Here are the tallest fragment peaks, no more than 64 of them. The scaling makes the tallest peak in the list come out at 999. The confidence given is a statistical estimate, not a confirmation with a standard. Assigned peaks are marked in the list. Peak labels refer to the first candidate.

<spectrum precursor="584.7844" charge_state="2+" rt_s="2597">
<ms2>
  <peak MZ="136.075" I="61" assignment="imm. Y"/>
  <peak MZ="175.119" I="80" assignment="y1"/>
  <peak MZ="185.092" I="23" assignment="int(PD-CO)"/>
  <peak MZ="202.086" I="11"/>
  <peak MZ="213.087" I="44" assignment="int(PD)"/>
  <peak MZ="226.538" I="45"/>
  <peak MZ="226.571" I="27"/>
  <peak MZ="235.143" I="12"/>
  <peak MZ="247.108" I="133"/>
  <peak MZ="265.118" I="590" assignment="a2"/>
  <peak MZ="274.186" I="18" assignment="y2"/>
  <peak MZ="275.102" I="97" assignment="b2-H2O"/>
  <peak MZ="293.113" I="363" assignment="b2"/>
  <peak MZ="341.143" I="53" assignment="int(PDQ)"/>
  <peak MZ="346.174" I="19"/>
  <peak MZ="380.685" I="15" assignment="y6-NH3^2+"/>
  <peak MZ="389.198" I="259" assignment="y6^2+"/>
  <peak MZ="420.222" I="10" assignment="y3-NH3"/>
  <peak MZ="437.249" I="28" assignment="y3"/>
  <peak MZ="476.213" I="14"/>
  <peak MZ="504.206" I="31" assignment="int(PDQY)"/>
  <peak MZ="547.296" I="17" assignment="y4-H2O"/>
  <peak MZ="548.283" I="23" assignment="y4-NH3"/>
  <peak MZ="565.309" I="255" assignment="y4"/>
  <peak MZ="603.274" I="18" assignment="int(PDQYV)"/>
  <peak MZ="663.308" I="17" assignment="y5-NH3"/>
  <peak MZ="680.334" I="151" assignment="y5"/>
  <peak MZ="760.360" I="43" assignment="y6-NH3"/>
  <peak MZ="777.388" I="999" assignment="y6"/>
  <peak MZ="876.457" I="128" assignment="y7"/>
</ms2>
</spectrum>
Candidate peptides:
#1 EYVPDQYVR, probability 99%
Modifications: none; Chemical formula: C53H77N13O17; Calculated mass: 1167.5560 Da; Precursor error: -1.5 ppm; Matched intensity: 93%; Bond coverage: 7 of 8; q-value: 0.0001; Protein match: ABC-type dipeptide transport system, periplasmic component (Ferpe_1837, H9UEE5); Specificity: one end was not made by the enzyme

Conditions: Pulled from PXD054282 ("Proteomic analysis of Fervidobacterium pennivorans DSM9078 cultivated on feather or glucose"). The sample was taken from Fervidobacterium pennivorans DSM 9078. Digestion of the proteins employed trypsin. The spectra were recorded on Orbitrap Exploris 480.